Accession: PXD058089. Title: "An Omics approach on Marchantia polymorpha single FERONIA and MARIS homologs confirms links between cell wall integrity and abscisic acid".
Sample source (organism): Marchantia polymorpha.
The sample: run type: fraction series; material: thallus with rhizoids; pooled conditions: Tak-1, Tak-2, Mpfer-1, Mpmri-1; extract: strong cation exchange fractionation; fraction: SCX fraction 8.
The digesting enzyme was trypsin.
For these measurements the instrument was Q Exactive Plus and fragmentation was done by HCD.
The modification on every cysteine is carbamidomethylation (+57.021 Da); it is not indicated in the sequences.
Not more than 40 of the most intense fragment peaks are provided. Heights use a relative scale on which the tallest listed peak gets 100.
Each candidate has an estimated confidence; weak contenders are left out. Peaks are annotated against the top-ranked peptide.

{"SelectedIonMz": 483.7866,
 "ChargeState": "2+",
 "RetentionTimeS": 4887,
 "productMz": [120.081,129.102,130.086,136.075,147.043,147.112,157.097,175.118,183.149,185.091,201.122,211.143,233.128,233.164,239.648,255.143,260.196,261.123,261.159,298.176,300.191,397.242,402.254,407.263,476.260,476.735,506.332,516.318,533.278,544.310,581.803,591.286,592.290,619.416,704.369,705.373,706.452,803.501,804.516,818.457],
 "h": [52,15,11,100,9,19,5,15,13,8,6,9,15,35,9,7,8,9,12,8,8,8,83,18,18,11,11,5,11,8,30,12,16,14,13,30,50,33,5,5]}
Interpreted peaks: y1 +K (147.112) | y2 +L (260.196) | y3 +F (407.263) | y4 +V (506.332) | y5 +L (619.416) | y6 +S (706.452) | y7 +P (803.501) | y7++ (402.254) | b2 +YP (261.123) | y1-H2O (129.102) | y1-NH3 (130.086) | a2 (233.128) | int PS-CO (157.097) | int PS (185.091) | int SL (201.122) | int FL-CO (233.164) | int FL (261.159) | int PSL (298.176) | int SLV (300.191) | int PSLV (397.242) | int PSLVF (544.310) | imm. F (120.081) | imm. Y (136.075)
Leading candidate: YPSLVFLK (very strong)
Modified residues: none
Precursor error: +0.0 ppm
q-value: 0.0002
Order not fixed by the main ion series: none